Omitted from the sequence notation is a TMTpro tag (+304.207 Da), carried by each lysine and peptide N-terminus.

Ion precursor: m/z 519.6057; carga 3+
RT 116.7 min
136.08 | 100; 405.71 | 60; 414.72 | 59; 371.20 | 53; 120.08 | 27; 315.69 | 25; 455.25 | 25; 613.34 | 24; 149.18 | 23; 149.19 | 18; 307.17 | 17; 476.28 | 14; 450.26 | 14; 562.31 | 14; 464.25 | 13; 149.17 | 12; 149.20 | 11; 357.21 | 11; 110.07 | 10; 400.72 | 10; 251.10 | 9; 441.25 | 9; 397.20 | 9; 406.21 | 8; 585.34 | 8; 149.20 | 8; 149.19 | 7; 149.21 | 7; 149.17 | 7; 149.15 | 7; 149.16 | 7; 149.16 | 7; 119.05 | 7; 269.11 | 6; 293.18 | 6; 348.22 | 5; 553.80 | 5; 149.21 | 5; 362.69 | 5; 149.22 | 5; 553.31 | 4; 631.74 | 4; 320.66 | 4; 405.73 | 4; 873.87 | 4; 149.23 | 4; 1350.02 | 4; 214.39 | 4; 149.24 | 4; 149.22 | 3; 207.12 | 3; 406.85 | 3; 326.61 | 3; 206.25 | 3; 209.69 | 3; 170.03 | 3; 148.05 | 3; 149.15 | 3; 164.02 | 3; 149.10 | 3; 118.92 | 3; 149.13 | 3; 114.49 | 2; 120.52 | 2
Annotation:
- 110.07: imm. H
- 120.08: imm. F
- 136.08: imm. Y
- 251.10: y2-H2O
- 269.11: y2
- 307.17: b3^2+
- 362.69: b4-NH3^2+
- 371.20: b4^2+
- 405.71: b5-H2O^2+
- 406.21: b5-NH3^2+
- 414.72: b5^2+
- 455.25: b6-H2O^2+
- 464.25: b6^2+
- 476.28: b2
- 562.31: b8-H2O^2+
- 585.34: a3
- 613.34: b3
Suggested sequence: GNHQSVLTFYS (near certain, 98%)
Modified residues: only the fixed ones
Elemental formula: C64[13C]7H106N16[15N]2O21
Intensity explained: 60%
Cleavages seen: 6 of 10
From protein: Solute carrier family 12 member 2 (Slc12a2, P55012)
Location: 1195-1205
Measured neutral mass: 1555.795 Da
Order not shown by the fragments: G1-N2, L7-F9, Y10-S11

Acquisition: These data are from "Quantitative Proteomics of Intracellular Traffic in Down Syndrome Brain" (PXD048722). Biological source: Mus musculus. Sample details: strain: Ts65Dn x B6C3F1 offspring; material: cerebral cortex synaptic fraction; extract: Triton-insoluble synaptic fraction. Enzyme: trypsin. What were the spectra measured on? Orbitrap Fusion.